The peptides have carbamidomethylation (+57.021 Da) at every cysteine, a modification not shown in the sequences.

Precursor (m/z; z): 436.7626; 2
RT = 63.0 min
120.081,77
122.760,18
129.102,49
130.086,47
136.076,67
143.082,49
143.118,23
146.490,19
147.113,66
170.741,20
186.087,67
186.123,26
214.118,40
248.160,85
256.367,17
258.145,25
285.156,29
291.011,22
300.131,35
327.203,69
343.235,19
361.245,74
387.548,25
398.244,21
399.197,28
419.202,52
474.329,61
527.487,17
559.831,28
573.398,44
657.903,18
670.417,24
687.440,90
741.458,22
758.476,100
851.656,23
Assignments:
- 147.11: y1+
- 248.16: y2+
- 361.25: y3+
- 474.33: y4+
- 573.40: y5+
- 687.44: y6+
- 758.48: y7+
- 186.09: b2+
- 300.13: b3+
- 399.20: b4+
- 129.10: y1-H2O+
- 130.09: y1-NH3+
- 343.24: y3-H2O+
- 670.42: y6-NH3+
- 741.46: y7-NH3+
- 186.12: int(NV-CO)
- 214.12: int(NV)
- 285.16: int(ANV)
- 327.20: int(NVL)
First choice: (+43.01)-AANVLITK, 90%
Mods: carbamylation on the N-terminus; Elemental formula: C38H69N11O12; Monoisotopic mass: 871.5127 Da; Backbone bonds with an ion: 7 of 7; Protein match: Cyclin-dependent kinase 9 (LOC113505617, A0A7E5WUI6); Species: Trichoplusia ni; Measured neutral mass: 871.511 Da; Residues whose order the peaks leave open: none

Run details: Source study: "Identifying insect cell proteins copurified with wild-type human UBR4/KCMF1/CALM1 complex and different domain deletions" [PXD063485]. The sample under study is from Trichoplusia ni. The sample: strain: High Five cells; material: purified recombinant human UBR4/KCMF1/CALM1 complex with copurified insect proteins; extract: HisTrap affinity and size-exclusion purification. The sample was digested using trypsin. Which instrument and fragmentation? Orbitrap Exploris 480 and HCD.